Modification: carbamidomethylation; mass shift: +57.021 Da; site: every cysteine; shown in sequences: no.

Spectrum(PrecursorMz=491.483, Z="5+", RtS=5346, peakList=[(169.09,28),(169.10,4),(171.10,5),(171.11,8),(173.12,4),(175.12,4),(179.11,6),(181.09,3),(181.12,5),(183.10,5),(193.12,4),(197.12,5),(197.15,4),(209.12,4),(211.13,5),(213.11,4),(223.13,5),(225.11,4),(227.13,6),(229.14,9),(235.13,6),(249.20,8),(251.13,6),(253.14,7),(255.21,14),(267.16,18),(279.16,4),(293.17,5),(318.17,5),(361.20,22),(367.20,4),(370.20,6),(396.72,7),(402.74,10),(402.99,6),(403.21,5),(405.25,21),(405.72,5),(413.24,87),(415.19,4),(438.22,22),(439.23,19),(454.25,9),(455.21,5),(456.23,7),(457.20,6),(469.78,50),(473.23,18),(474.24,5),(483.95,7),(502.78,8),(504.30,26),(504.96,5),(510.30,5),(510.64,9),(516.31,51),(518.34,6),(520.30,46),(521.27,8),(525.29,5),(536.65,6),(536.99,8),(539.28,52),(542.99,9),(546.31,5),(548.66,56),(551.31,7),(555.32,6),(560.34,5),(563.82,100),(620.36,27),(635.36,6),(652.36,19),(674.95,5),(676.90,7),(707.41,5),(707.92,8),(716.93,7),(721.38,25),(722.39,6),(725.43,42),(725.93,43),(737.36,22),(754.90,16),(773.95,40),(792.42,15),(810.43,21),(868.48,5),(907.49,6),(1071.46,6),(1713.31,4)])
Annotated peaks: {"int. AP": 169.10, "y3-H2O++": 171.10, "a2": 171.11, "y1": 175.12, "int. PPTA": 367.20, "int. PPPL": 405.25, "y8++": 413.24, "y9++": 469.78, "y14+++": 483.95, "y15+++": 516.31, "y10++": 520.30, "b6-H2O": 521.27, "b6": 539.28, "y16+++": 548.66, "y5": 555.32, "y11++": 563.82, "y12++": 620.36, "b7": 652.36, "y13++": 676.90, "b8-H2O": 721.38, "y14++": 725.43, "y14++ 13C": 725.93, "y15++": 773.95, "b9-H2O": 792.42, "b9": 810.43, "b10": 907.49}
Plausible peptides:
* TPPTAALSAPPPLISTLGGRPVSPR, probability 98%
Molecular formula: C110H185N31O32
Monoisotopic mass: 2452.3802 Da
Explained intensity: 59%
Bond coverage: 13 of 24

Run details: Sampled organism(s): Homo sapiens. Sample conditions: strain: U2OS; treatment: untreated; time: 0 h; extract: His10-SUMO-2 conjugate purification (denaturing). Digest: trypsin. Fragmentation was carried out by HCD.